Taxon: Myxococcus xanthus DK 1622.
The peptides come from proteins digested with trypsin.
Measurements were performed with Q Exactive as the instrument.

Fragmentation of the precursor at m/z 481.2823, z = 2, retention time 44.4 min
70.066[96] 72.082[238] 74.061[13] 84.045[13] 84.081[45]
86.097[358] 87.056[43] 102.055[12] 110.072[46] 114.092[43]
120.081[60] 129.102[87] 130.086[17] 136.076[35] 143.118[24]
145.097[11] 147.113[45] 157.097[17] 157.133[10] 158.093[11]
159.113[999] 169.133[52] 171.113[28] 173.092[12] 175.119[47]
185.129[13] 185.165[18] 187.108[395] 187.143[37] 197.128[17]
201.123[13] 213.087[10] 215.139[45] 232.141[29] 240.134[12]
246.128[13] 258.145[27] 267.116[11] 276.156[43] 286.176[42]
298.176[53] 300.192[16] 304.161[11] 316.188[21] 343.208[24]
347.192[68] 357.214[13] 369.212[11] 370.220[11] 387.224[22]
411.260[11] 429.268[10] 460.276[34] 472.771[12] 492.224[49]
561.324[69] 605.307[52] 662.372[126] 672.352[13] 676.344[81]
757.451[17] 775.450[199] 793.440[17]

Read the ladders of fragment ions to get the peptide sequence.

The precursor ion (m/z 481.2823, charge 2+) has a neutral mass of 960.550 Da.

The y ions, taken from the C-terminus, build up from water plus a proton (19.018):
y1 147.113: +128.095 = K
y2 276.156: +129.043 = E
y3 347.192: +71.036 = A
y4 460.276: +113.084 = L/I
y5 561.324: +101.048 = T
y6 662.372: +101.048 = T
y7 775.450: +113.078 = L/I
MH+ - last y ion: 186.11 = a gap (could be S + V, in either order)

The b series goes from the N-terminus, and its starting value is a proton (1.007):
b2 187.108: +186.101 = a gap (could be S + V, in either order)
b3 300.192: +113.084 = L/I

Combined: [gap 186.101]LTTLAEK. These steps give only the mass of each gap. L stands for leucine or isoleucine, which have the same mass.

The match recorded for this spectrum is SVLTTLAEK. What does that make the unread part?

SV weighs 186.100, for the gap of 186.101.
The whole peptide comes to 960.549 Da, against 960.550 measured.

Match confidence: almost certain
Peak annotations: 147.113: y1, 276.156: y2, 347.192: y3, 460.276: y4, 561.324: y5, 662.372: y6, 775.450: y7, 187.108: b2, 300.192: b3, 129.102: y1-H2O, 130.086: y1-NH3, 258.145: y2-H2O, 757.451: y7-H2O, 159.113: a2, 472.771: parent-NH3²⁺, 157.133: int(LA-CO), 185.129: int(LA), 187.143: int(LT-CO), 197.128: int(LT-H2O), 215.139: int(LT), 286.176: int(TLA), 298.176: int(LTT-H2O), 316.188: int(LTT), 387.224: int(TTLA), 429.268: int(LTTL), 72.082: Imm-V, 74.061: Imm-T, 84.045: Imm-E-H2O, 84.081: Imm-K-NH3, 86.097: Imm-L/I, 102.055: Imm-E